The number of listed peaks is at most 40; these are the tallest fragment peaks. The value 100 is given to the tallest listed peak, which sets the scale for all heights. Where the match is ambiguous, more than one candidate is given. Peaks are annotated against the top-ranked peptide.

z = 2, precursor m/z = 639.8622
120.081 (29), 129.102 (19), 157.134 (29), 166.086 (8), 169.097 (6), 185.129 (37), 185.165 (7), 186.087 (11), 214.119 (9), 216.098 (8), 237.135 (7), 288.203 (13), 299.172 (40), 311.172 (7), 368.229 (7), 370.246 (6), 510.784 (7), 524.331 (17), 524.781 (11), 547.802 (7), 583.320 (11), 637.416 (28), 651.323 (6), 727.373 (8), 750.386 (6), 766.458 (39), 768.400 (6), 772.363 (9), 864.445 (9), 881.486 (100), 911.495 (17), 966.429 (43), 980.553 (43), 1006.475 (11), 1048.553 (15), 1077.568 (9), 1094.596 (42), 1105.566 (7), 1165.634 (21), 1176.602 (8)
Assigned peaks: 368.229 y3 +HVL | 524.331 y4 +R | 637.416 y5 +I | 766.458 y6 +E | 881.486 y7 +D | 980.553 y8 +V | 1094.596 y9 +N | 547.802 y9²⁺ | 1165.634 y10 +A | 583.320 y10²⁺ | 185.129 b2 +LA | 299.172 b3 +N | 911.495 b8 | 1048.553 b9 +H | 524.781 b9²⁺ | 1077.568 y9-NH3 | 157.134 a2 | 186.087 internal-AN | 214.119 internal-NV | 237.135 internal-HV
Matches:
1) LANVDEIRHVL	99%
Mods: none; Elemental formula: C56H95N17O17; Mass error: +0.5 ppm; Intensity explained: 69%; Bond coverage: 9 of 10; Protein match: Putative syntaxin-4 (syx-4, P91409); Protein positions: 28-38; Species: Caenorhabditis elegans

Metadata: Sampled organism(s): Caenorhabditis elegans. Sample details: strain: syp-4::ha(ie29); gfp::cosa-1(meIs8); genotype: HA-tagged SYP-4, GFP-tagged COSA-1; material: meiotic nuclei from germline; time: young adult (48 hours after L1); medium: peptone-enriched nematode growth medium with E. coli OP50; treatment: bait: anti-HA antibody (SYP-4::HA); extract: anti-HA immunoprecipitation, in-gel digestion. Proteins were cut into peptides with chymotrypsin.